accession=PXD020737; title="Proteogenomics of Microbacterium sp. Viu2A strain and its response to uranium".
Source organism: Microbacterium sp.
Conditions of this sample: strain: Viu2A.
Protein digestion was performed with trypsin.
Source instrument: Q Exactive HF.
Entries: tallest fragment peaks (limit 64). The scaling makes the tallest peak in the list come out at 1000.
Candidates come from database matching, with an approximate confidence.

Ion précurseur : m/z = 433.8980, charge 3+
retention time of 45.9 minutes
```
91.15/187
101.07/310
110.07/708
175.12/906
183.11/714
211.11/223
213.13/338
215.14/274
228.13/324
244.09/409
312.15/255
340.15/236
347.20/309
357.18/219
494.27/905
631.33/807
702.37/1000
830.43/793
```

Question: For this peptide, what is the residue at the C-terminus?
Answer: Arginine, i.e. R.

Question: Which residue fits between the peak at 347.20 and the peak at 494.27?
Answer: They sit 147.07 apart, and that matches phenylalanine (F) (residue mass 147.07).

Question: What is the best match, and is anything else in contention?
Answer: LNELQAHFATR (99%)

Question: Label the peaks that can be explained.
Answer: 101.07: imm Q | 110.07: imm H | 175.12: y1 | 211.11: b2-17 | 228.13: b2 | 244.09: int(NE) | 340.15: b3-17 | 347.20: y3 | 357.18: b3 | 494.27: y4 | 631.33: y5 | 702.37: y6 | 830.43: y7

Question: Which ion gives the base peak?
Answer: m/z 702.37 is y6: the last 6 residues (AHFATR), charge 1+.

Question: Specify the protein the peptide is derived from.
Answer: CobQ/CobB/MinD/ParA nucleotide binding domain-containing protein (MLI01_11030, A0A4Y4B396, Microbacterium maritypicum), residues 509 to 519 (other genes whose proteins hold it: 3).

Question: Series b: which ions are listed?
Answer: b2 and b3.